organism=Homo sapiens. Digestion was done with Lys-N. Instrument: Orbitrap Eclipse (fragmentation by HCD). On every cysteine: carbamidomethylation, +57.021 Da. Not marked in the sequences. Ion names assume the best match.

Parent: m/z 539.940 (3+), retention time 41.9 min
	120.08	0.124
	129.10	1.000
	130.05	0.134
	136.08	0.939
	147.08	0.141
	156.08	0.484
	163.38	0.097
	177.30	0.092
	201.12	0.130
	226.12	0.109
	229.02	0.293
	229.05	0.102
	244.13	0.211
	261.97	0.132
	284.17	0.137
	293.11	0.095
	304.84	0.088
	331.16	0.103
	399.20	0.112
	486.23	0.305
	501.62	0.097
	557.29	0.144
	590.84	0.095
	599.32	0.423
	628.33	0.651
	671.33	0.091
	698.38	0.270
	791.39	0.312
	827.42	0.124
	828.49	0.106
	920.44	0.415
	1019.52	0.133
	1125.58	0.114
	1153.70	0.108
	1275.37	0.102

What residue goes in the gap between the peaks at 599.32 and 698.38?
Taking the difference yields 99.06, in agreement with valine (V), residue mass 99.07.

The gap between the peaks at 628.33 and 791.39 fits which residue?
With a residue mass of 163.06, tyrosine (Y) matches the gap of 163.06.

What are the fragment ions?
156.08: y1 | 284.17: y2 | 399.20: y3 | 486.23: y4 | 599.32: y5 | 698.38: y6 | 827.42: y7 | 557.29: b5 | 628.33: b6 | 791.39: b7 | 920.44: b8 | 1019.52: b9 | 201.12: internal LS | 244.13: internal DK | 331.16: internal SDK | 136.08: imm Y

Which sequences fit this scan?
KEVAEAYEVLSDKH
Match confidence: high, 99%
Alternatives: n/a

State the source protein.
DnaJ homolog subfamily B member 2 (DNAJB2, P25686), residues 47 to 60.

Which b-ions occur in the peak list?
b5, b6, b7, b8 and b9.

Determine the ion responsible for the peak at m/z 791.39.
m/z 791.39 is identified as b7, representing the first 7 residues (KEVAEAY), charge 1+.

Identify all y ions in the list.
y1, y2, y3, y4, y5, y6 and y7.